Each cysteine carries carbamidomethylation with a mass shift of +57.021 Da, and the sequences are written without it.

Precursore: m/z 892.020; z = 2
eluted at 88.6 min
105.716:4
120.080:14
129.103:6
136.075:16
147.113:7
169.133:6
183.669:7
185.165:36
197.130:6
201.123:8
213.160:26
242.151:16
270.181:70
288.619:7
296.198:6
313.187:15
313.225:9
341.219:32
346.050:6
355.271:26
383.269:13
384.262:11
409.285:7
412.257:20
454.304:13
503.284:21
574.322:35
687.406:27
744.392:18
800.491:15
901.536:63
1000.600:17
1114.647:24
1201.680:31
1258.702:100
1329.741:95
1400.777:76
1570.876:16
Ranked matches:
#1 IVGLAAGSNVTLLADQIK: near certain, 99%
PTMs: none
Share of listed intensity explained: 85%
Bond coverage: 14 of 17
Species: Pisum sativum
Precursor neutral mass: 1782.025 Da
Residues whose order the peaks leave open: I1-V2, D15-I17
Matched peaks:
147.113	y1
503.284	y4
574.322	y5
687.406	y6
800.491	y7
901.536	y8
1000.600	y9
1114.647	y10
1201.680	y11
1258.702	y12
1329.741	y13
1400.777	y14
1570.876	y16
213.160	b2
270.181	b3
383.269	b4
454.304	b5
129.103	y1-18
185.165	a2
355.271	a4
201.123	int. VT
242.151	int. QI
313.187	int. GLAA
341.219	int. VGLA

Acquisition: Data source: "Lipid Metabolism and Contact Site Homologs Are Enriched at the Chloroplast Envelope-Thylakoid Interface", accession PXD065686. Source organism: Lathyrus oleraceus. Sample details: material: chloroplast membrane fraction; extract: sucrose gradient membrane fraction, in-gel tryptic digest. Enzyme used for proteolysis: trypsin. What were the spectra measured on? Orbitrap Eclipse.